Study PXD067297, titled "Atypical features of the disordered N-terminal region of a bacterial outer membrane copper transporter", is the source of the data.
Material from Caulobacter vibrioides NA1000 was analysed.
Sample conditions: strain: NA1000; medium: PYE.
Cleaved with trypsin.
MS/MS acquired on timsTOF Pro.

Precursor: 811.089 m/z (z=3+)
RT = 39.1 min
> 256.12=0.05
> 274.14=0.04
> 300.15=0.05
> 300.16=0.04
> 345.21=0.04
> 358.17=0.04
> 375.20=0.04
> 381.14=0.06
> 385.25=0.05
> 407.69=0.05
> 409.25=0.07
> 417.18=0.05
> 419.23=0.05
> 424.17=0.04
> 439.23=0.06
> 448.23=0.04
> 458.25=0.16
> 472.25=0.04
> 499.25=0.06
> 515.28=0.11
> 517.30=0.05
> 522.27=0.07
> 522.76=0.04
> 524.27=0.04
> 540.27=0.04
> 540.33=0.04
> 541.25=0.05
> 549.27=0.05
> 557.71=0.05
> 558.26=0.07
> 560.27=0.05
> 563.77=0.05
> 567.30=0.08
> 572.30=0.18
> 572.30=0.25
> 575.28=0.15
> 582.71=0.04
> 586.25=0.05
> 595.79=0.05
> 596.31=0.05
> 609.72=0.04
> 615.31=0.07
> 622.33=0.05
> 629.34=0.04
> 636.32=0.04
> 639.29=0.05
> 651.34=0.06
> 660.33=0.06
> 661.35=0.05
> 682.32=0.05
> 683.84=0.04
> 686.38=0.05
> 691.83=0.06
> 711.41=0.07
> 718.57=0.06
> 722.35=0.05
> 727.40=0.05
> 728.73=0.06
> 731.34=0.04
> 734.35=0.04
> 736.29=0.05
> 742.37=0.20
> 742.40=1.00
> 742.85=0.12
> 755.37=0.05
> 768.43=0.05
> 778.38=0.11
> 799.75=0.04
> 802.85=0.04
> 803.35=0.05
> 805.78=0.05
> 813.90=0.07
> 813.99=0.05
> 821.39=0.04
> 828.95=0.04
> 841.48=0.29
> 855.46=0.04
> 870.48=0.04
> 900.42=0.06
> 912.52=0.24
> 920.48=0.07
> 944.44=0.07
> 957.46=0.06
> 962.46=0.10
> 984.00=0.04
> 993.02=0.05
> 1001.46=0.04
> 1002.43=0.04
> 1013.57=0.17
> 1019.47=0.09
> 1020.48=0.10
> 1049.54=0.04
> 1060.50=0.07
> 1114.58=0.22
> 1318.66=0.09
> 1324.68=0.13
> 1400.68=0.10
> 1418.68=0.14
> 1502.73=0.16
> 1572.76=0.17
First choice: EAVFQTTNAGLGQTTAVGIGGDPVK (confident)
Monoisotopic mass: 2430.2391 Da
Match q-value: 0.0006
Species: Caulobacter vibrioides
Cleavage: one end was not made by the enzyme
Order taken from the database: E1-V3, T6-A9, L11-T14, G18-I19, D22-K25
Peak identities:
ion	m/z
y4	458.25
y5	515.28
y6	572.30
y8	742.40
y9	841.48
y10	912.52
y11	1013.57
y21++	993.02
b3	300.15
b5	575.28
b9	962.46
b10	1019.47
b14	1418.68
y20-NH3++	920.48
y21-H2O++	984.00
b5-NH3	558.26
b9-H2O	944.44
b10-H2O	1001.46
b14-H2O	1400.68
b15-NH3	1502.73
b16-H2O	1572.76
b10 isotope	1020.48